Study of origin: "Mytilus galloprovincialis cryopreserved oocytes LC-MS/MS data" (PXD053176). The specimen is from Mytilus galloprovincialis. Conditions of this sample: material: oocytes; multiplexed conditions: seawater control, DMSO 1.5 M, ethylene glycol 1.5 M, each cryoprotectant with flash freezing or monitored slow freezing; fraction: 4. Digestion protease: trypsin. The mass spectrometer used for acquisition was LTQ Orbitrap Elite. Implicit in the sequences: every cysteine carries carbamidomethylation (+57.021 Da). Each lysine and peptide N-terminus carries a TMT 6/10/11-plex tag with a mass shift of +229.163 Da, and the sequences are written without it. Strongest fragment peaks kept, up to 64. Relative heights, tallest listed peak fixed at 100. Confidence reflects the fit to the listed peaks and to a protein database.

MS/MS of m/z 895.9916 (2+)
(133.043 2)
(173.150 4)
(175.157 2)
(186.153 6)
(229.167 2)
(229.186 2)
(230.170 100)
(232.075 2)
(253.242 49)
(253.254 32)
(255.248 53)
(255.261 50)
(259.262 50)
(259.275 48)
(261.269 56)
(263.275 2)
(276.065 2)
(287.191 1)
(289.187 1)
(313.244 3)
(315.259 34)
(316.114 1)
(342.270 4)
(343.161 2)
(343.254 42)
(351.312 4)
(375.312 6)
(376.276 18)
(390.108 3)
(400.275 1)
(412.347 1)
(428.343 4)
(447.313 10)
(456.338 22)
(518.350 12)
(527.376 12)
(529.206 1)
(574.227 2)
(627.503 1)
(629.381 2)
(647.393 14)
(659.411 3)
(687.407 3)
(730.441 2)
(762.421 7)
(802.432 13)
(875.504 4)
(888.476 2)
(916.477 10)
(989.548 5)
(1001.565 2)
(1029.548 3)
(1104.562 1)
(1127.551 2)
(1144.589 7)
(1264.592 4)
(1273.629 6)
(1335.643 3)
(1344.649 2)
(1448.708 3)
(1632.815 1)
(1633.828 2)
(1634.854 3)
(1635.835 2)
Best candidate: IIACDNLDEAAK
How sure: high
Modified residues: only the fixed ones
Chemical formula: C71[13C]8H133N17[15N]2O25S
Error: +2.0 ppm
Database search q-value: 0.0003
Residues the ladder does not order: none
Annotated peaks: 230.170 -> cleaved tag, 343.254 -> b1, 315.259 -> a1, 456.338 -> b2, 376.276 -> y1, 647.393 -> y4, 802.432 -> b5, 527.376 -> b3, 518.350 -> y3, 447.313 -> y2, 916.477 -> b6, 762.421 -> y5, 1144.589 -> b8, 1273.629 -> b9, 989.548 -> y7, 428.343 -> a2, 875.504 -> y6, 659.411 -> a4, 687.407 -> b4, 390.108 -> internal CDN, 1335.643 -> y10, 888.476 -> a6, 133.043 -> immonium C(cam), 629.381 -> y4-18, 343.161 -> internal DNL, 1127.551 -> b8-17, 316.114 -> internal DEA